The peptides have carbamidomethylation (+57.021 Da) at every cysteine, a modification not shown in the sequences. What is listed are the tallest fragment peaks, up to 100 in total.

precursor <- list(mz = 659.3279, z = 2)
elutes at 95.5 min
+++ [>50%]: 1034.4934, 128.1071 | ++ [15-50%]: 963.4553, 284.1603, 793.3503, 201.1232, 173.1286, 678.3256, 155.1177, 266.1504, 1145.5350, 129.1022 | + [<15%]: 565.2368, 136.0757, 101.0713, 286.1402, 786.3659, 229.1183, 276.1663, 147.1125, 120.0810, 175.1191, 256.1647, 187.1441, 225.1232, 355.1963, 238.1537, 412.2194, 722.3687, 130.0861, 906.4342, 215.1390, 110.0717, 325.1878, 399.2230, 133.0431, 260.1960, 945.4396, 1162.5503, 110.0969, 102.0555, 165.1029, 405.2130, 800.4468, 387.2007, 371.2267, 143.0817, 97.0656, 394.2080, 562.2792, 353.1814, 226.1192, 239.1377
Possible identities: {"[Acetyl]-LQAGIDLCETR": "probable, 85%"}
PTMs: acetylation on the N-terminus; Monoisotopic mass: 1316.6395 Da; Error: +1.4 ppm; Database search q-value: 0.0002
Fragment assignments:
imm Q: 101.0713
imm E: 102.0555
a1: 128.1071
imm C(cam): 133.0431
y1: 175.1191
int. ID-CO: 201.1232
int. ID: 229.1183
a2: 256.1647
b2-H2O: 266.1504
y2: 276.1663
b2: 284.1603
int. GID: 286.1402
b3: 355.1963
y3-H2O: 387.2007
b4-H2O: 394.2080
int. GIDL: 399.2230
y3: 405.2130
b4: 412.2194
y4: 565.2368
y5: 678.3256
y6: 793.3503
y7: 906.4342
y8-H2O: 945.4396
y8: 963.4553
y9: 1034.4934
y10-NH3: 1145.5350
y10: 1162.5503

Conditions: Sample from Mus musculus. The study asks whether activated Gαo directly binds effector proteins in the brain. Gαo complexes were immunopurified from mouse brain lysates pretreated with GDP or GTPγS, with control IgG immunoprecipitations as negative controls, in triplicate, and analysed by LC-MS/MS to find proteins enriched with active Gαo. The sample: material: whole brain lysate immunoprecipitate; treatment: anti-Gαo IP, GTPγS; dose: 100 µM nucleotide; extract: gel plug in-gel tryptic digest. Enzymatic digestion was performed using trypsin. For these measurements the instrument was Q Exactive Plus.